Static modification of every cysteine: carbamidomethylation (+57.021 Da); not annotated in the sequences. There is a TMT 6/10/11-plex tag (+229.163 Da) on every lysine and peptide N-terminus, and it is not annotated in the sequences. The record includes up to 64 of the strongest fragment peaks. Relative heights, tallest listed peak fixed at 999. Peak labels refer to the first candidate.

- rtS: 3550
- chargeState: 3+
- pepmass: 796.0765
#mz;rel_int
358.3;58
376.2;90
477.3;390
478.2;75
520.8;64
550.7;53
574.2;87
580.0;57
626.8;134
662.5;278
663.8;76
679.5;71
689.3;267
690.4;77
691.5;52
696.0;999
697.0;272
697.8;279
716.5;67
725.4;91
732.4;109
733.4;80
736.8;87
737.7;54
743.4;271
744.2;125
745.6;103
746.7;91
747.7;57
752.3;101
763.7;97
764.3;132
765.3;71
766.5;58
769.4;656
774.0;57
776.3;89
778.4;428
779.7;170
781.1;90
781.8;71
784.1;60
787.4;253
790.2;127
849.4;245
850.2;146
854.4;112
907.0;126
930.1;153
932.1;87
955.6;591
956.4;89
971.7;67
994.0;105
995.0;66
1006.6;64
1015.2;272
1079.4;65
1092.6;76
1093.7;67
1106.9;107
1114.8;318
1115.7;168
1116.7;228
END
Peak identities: 376.2 [y1 +K], 477.3 [y2 +T], 626.8 [y7(2+)], 849.4 [y11(2+)], 907.0 [y12(2+) +D], 971.7 [y13(2+) +E], 1015.2 [y14(2+) +S], 574.2 [b3 +QSE], 689.3 [b4 +D], 854.4 [b11(2+)], 955.6 [b13(2+) +SD], 781.1 [b10-H2O(2+)], 478.2 [y2 13C], 690.4 [b4 13C]
First choice: QSEDTNTESKESDTK
ID confidence: 99%
Modified residues: only the fixed ones
Elemental formula: C89[13C]12H167N22[15N]3O40
Calculated monoisotopic mass: 2385.2116 Da
Error: -1.6 ppm
Intensity explained: 26%
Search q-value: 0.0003
Source protein: Luc7-like protein 3 (LUC7L3, O95232)
Protein's organism: Homo sapiens
Observed mass: 2385.208 Da
Order not fixed by the main ion series: T5-E8, S9-E11, S12-D13

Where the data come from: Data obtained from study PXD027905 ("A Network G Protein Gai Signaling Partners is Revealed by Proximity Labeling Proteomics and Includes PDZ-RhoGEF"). The origin of the sample is Homo sapiens. Proteins were digested with trypsin. Recorded with CID fragmentation (instrument: Orbitrap Fusion). Low-resolution MS/MS; allow 0.5 m/z on fragment masses.